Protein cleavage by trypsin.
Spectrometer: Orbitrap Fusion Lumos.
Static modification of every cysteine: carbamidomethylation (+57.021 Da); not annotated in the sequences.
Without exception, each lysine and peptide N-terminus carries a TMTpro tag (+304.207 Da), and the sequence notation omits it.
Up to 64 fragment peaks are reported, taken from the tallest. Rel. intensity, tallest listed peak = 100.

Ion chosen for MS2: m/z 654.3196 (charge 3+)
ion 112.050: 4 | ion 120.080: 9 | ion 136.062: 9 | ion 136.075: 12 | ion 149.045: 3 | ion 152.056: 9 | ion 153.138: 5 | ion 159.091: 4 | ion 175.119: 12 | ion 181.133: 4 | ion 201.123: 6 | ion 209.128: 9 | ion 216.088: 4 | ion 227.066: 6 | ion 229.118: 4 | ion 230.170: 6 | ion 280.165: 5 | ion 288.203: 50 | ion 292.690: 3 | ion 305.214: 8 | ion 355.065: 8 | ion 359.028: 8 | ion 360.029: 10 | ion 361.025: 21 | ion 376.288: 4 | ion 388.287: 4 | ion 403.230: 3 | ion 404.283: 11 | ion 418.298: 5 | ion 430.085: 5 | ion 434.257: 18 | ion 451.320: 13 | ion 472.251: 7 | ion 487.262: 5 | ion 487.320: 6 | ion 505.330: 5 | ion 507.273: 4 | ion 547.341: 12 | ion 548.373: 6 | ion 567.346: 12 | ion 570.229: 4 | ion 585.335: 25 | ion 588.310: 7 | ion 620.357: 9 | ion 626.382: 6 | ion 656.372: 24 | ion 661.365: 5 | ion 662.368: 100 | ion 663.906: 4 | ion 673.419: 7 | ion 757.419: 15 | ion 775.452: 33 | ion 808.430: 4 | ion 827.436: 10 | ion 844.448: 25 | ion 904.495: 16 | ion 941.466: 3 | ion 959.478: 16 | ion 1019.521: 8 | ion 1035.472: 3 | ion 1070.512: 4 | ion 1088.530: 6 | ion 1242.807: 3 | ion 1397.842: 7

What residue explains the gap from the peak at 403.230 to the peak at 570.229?
The observed gap, 166.999, agrees with the residue mass of serine (S) with phosphorylation, 166.998.

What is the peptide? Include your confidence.
ELDLEDSTALS(ph)DLR
Probability correct: 99%

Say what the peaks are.
175.119  y1
201.123  int(LD-CO)
229.118  int(LD)
288.203  y2
305.214  whole tag
403.230  y3
434.257  b1
472.251  y4-H3PO4
547.341  b2
570.229  y4
585.335  y5-H3PO4
656.372  y6-H3PO4
662.368  b3
757.419  y7-H3PO4
775.452  b4
844.448  y8-H3PO4
904.495  b5
959.478  y9-H3PO4
1019.521  b6

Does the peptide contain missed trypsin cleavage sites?
Zero.

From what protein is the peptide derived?
Nesprin-1 (Syne1, Q6ZWR6), residues 8230 to 8243.

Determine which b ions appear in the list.
b1, b2, b3, b4, b5 and b6.

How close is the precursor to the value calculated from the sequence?
By calculation the m/z is 654.3194, which means an error of +0.4 ppm.